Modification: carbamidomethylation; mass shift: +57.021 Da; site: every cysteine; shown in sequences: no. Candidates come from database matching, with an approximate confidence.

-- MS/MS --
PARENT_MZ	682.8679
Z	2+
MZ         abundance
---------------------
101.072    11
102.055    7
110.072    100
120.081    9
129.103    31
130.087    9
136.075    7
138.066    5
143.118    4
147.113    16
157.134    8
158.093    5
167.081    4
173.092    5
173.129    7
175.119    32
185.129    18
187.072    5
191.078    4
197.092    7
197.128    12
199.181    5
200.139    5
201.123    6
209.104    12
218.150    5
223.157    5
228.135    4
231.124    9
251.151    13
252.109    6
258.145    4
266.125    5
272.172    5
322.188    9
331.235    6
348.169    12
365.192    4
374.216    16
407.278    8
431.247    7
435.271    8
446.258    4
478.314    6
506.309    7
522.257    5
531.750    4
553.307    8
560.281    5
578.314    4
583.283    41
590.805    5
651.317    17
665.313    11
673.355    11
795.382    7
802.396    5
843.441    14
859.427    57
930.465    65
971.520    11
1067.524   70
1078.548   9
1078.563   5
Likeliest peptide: ALLHAGEIADQAR 99%
Modifications: none | Elemental formula: C58H97N19O19 | Theoretical neutral mass: 1363.7208 Da | Bonds covered: 9 of 12 | Protein match: Dihydrolipoyl dehydrogenase (pdhD, A0ABY3Z8M6) | Protein positions: 56-68 | Protein's organism: Streptomyces rimosus
Ion assignments:
m/z 101.072: imm(Q)
m/z 102.055: imm(E)
m/z 110.072: imm(H)
m/z 157.134: a2+
m/z 158.093: y1-NH3+
m/z 175.119: y1+
m/z 185.129: b2+
m/z 187.072: int GE
m/z 209.104: int HA
m/z 223.157: int LH-CO
m/z 251.151: int LH
m/z 266.125: int HAG
m/z 322.188: int LHA
m/z 374.216: y3+
m/z 407.278: a4+
m/z 435.271: b4+
m/z 478.314: a5+
m/z 506.309: b5+
m/z 560.281: y5+
m/z 590.805: y11++
m/z 673.355: y6+
m/z 802.396: y7+
m/z 859.427: y8+
m/z 930.465: y9+
m/z 1067.524: y10+

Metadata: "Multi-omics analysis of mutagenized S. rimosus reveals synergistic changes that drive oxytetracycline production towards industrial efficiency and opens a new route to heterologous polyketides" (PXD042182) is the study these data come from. Sample species: Streptomyces rimosus subsp. rimosus. Digestion was done with trypsin. Acquired on Q Exactive HF. Peaks come from MaxQuant's processed lists, in which most multiply charged fragments are given as 1+.